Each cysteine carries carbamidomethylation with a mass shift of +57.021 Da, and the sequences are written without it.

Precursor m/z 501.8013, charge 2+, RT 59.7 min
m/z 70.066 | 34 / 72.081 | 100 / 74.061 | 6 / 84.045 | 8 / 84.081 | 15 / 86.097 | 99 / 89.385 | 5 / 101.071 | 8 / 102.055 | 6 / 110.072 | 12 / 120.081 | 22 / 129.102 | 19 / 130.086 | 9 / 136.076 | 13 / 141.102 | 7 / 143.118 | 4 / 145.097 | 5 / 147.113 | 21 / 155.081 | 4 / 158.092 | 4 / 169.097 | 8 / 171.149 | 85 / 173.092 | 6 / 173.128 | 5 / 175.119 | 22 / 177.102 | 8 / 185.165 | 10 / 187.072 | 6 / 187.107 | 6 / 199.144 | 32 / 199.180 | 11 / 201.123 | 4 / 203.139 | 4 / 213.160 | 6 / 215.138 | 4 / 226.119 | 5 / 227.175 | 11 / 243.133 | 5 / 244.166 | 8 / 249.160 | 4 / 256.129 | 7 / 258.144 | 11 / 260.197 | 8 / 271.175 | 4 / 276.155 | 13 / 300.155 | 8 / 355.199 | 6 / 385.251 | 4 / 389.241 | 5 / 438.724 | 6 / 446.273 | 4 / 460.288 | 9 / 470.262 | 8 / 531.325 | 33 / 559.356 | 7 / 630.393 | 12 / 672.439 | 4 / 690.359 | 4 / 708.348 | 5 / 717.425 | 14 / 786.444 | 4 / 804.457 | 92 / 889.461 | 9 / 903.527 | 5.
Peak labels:
mz,ion
175.119,y1
460.288,y4
531.325,y5
630.393,y6
717.425,y7
804.457,y8
903.527,y9
199.144,b2
158.092,y1-NH3
271.175,y2-NH3
786.444,y8-H2O
355.199,b4-H2O
171.149,a2
145.097,int. AT-CO
155.081,int. AT-H2O
169.097,int. VS-H2O
173.092,int. AT
187.107,int. VS
258.144,int. SVA
72.081,immonium V
74.061,immonium T
86.097,immonium L/I
Proposed peptides:
  VVSSVATALR (firm)
Matched intensity: 61%
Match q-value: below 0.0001
Protein match: Plakophilin-4 (Pkp4, Q68FH0)
Protein's organism: Mus musculus
Order not fixed by the main ion series: T7-L9

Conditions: The sample derives from Mus musculus. Sample details: genotype: wild type. Digestion protease: trypsin. Instrument and fragmentation method: Q Exactive Plus, HCD.